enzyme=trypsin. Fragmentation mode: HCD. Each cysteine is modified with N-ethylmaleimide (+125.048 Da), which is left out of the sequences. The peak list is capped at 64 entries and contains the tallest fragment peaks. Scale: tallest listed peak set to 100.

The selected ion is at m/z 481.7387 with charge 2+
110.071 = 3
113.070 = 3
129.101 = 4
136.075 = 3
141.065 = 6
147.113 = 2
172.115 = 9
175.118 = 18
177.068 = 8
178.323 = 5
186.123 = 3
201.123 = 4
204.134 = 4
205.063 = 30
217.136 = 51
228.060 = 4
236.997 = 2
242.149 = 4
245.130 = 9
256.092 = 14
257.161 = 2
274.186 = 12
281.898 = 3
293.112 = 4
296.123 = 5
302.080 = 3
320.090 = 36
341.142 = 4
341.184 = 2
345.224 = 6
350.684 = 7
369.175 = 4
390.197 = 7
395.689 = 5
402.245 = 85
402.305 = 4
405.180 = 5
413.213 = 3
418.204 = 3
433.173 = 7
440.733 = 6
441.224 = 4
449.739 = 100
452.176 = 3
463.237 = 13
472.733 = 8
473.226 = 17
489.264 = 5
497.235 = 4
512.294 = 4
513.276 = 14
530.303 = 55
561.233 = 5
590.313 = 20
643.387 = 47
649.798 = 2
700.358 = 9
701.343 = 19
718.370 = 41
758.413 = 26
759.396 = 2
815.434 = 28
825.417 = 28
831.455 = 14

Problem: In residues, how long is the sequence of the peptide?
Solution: Number of residues: 9.

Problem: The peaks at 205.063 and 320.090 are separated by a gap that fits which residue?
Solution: The interval measures 115.027 and matches aspartate (D), residue mass 115.027.

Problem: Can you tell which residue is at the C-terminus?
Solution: That is arginine (R).

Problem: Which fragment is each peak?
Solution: 175.118 y1 +R; 274.186 y2 +V; 345.224 y3 +A; 402.245 y4 +G; 530.303 y5 +Q; 643.387 y6 +L; 758.413 y7 +D; 815.434 y8 +G; 205.063 b2 +M[+15.9949]G; 320.090 b3 +D; 433.173 b4 +L; 561.233 b5 +Q; 257.161 y2-NH3; 513.276 y5-NH3; 141.065 b2-CH4SO; 256.092 b3-CH4SO; 302.080 b3-H2O; 369.175 b4-CH4SO; 497.235 b5-CH4SO; 177.068 a2; 405.180 a4; 449.739 parent-CH4SO 2+; 472.733 parent-H2O 2+; 473.226 parent-NH3 2+; 242.149 internal LQ

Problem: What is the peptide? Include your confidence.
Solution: M[+15.9949]GDLQGAVR (prob. 0.99)
Probably co-isolated: MLQTVNEK, 2+, precursor 481.75. Ions: 147.113 y1; 245.130 b2; 390.197 y3; 489.264 y4; 590.313 y5; 718.370 y6; 831.455 y7